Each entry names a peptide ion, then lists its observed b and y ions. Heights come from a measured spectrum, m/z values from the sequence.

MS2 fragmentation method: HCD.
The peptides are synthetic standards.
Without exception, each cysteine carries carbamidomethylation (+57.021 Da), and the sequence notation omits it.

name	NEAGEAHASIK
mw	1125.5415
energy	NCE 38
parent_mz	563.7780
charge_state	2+
m/z (Th),intensity,Ion
147.113,48,y1
244.093,100,b2
260.197,20,y2
313.685,8,y6(2+)
315.130,27,b3
347.229,24,y3
372.151,3,b4
406.717,11,y8(2+)
418.266,37,y4
442.235,11,y9(2+)
506.757,4,y10(2+)
555.325,38,y5
626.362,41,y6
709.290,2,b7
755.405,15,y7
780.327,3,b8
812.426,71,y8
867.359,3,b9
883.463,74,y9
1012.506,3,y10

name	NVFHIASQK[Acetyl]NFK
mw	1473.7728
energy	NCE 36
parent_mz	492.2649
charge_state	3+
m/z (Th),intensity,Ion
147.113,48,y1
214.119,16,b2
294.181,58,y2
408.224,71,y3
498.246,23,b4
557.804,23,y9(2+)
578.330,94,y4
611.330,6,b5
631.338,14,y10(2+)
706.388,19,y5
793.420,57,y6
864.457,100,y7
977.541,63,y8

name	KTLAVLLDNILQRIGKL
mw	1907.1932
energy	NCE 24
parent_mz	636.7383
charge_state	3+
m/z (Th),intensity,Ion
132.102,10,y1
230.150,12,b2
260.197,6,y2
317.218,8,y3
343.234,4,b3
357.735,4,y6(2+)
414.271,15,b4
430.302,2,y4
484.792,4,b9(2+)
513.340,13,b5
527.840,27,y9(2+)
541.334,10,b10(2+)
585.354,4,y10(2+)
586.404,6,y5
626.424,13,b6
641.896,12,y11(2+)
698.438,19,y12(2+)
714.462,23,y6
739.508,6,b7
739.956,12,b13(2+)
747.972,21,y13(2+)
783.490,21,y14(2+)
796.498,10,b14(2+)
825.009,8,b15(2+)
827.546,33,y7
840.033,52,y15(2+)
854.535,13,b8
889.057,10,b16(2+)
890.556,100,y16(2+)
940.630,6,y8
968.578,19,b9
1054.673,4,y9
1081.662,10,b10
1169.700,4,y10

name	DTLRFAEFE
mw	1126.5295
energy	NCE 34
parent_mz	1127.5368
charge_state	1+
m/z (Th),intensity,Ion
148.060,4,y1
217.082,11,b2
295.129,10,y2
330.166,4,b3
424.171,2,y3
486.267,37,b4
495.209,3,y4
633.336,7,b5
642.277,4,y5
704.373,7,b6
798.378,8,y6
833.415,46,b7
911.462,8,y7
980.484,16,b8
1012.510,100,y8

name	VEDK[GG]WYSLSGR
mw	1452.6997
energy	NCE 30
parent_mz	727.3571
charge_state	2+
m/z (Th),intensity,Ion
175.119,4,y1
229.118,15,b2
232.140,12,y2
319.172,29,y3
344.145,7,b3
432.257,16,y4
519.289,67,y5
555.788,14,y8(2+)
568.275,4,b8(2+)
586.283,13,b4
611.791,3,b9(2+)
613.302,19,y9(2+)
640.301,4,b10(2+)
677.823,7,y10(2+)
682.352,100,y6
772.362,14,b5
868.431,99,y7
935.426,8,b6
1022.458,2,b7
1110.569,10,y8
1135.542,2,b8
1222.574,1,b9
1225.596,25,y9
1354.639,4,y10

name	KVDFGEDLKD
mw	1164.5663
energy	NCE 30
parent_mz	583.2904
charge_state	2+
m/z (Th),intensity,Ion
228.171,17,b2
262.140,63,y2
343.198,30,b3
375.224,70,y3
490.266,17,b4
516.772,3,b9(2+)
547.287,3,b5
676.315,37,y6
791.357,100,b7
823.383,30,y7
904.441,87,b8
938.410,87,y8
1037.479,40,y9